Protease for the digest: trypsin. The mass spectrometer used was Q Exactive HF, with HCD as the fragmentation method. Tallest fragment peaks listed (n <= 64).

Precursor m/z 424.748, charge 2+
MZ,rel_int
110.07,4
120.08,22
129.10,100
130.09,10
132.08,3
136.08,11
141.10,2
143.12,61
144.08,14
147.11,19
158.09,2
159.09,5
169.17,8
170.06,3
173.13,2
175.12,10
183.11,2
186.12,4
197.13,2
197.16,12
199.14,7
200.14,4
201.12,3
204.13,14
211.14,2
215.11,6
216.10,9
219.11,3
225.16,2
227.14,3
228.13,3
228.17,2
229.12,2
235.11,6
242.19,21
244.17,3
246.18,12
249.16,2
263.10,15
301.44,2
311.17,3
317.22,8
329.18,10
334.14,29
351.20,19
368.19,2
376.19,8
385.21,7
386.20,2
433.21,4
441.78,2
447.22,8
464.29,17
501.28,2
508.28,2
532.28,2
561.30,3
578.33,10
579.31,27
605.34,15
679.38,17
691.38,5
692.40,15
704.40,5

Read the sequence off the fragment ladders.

The neutral mass of the precursor (m/z 424.748, 2+) is 847.481 Da.

For the y series, read from the C-terminus and start from water plus a proton (19.018):
y1 147.11: +128.09 = K
y2 246.18: +99.07 = V
y3 317.22: +71.04 = A
y4 464.29: +147.07 = F
y5 579.31: +115.02 = D
y6 692.40: +113.09 = L/I
Spacing between the final y ion and MH+: 156.09 = V with the terminal +57.02

b-ion series, N-terminus onward, starting at 1.007 (a proton):
b? 385.21: +384.20 = an open gap
b? 532.28: +147.07 = F
Gap between the last b ion and the whole peptide (MH+, less water): 298.20 = an open gap

(+57.02)-VIDFAVK matches; calculated mass 847.480 Da. The mass differences alone cannot distinguish L from I.

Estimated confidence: probable, 90%
Marked peaks:
| m/z | ion |
|---|---|
| 120.08 | imm. F |
| 129.10 | a1 |
| 130.09 | y1-NH3 |
| 147.11 | y1 |
| 201.12 | internal ID-CO |
| 219.11 | internal FA |
| 228.17 | y2-H2O |
| 229.12 | internal ID |
| 235.11 | internal DF-CO |
| 242.19 | a2 |
| 246.18 | y2 |
| 263.10 | internal DF |
| 317.22 | y3 |
| 334.14 | internal DFA |
| 376.19 | internal IDF |
| 385.21 | b3 |
| 433.21 | internal DFAV |
| 447.22 | internal IDFA |
| 464.29 | y4 |
| 532.28 | b4 |
| 561.30 | y5-H2O |
| 579.31 | y5 |
| 692.40 | y6 |